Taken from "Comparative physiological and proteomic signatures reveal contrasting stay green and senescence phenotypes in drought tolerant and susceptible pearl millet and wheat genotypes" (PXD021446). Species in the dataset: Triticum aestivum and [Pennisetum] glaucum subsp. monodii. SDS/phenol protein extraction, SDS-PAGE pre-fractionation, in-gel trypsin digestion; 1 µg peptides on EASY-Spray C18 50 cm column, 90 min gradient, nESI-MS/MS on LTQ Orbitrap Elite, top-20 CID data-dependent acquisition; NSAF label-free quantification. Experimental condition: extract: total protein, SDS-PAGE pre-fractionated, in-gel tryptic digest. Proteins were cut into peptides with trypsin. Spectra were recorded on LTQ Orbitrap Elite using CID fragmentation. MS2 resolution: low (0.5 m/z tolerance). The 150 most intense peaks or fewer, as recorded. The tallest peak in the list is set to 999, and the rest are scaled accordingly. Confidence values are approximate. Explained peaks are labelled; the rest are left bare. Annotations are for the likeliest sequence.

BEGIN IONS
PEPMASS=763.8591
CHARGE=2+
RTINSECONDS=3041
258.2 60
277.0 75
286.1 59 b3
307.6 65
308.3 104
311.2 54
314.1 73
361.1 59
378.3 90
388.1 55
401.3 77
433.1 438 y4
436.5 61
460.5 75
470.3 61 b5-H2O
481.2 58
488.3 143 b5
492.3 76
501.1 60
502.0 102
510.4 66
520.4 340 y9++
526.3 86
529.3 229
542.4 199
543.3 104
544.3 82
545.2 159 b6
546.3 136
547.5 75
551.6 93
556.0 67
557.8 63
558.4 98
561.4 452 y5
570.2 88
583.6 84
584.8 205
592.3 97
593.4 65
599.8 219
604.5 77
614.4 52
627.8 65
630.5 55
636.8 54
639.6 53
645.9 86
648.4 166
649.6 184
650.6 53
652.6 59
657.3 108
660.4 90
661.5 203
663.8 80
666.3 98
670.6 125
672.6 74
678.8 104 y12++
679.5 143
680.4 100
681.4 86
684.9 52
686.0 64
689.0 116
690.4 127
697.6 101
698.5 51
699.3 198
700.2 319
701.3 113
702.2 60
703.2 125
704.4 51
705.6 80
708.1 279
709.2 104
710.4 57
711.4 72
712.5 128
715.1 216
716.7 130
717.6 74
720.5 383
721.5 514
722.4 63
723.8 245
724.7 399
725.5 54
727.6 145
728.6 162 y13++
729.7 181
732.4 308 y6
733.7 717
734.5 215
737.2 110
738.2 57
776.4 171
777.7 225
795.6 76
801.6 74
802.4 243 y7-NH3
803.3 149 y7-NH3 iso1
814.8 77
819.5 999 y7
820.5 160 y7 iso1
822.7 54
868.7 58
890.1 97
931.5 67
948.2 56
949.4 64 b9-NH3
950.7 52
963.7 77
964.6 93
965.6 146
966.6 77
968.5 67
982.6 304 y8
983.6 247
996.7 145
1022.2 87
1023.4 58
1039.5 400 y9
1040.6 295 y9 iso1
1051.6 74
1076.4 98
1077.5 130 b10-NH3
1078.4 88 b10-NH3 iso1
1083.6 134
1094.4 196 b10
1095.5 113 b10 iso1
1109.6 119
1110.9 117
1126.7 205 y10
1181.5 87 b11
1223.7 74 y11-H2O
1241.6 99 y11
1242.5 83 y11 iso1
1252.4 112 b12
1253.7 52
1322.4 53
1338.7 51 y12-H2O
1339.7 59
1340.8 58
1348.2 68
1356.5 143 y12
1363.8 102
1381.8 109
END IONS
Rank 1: AVDDSGYSK(carb)QSAQK [probable, 90%]
Mods: carbamylation on K9
Elemental formula: C62H99N19O26
Calculated mass: 1525.7009 Da
Error: +1.8 ppm
Explained intensity: 31%
Cleavages seen: 12 of 13
Measured neutral mass: 1525.704 Da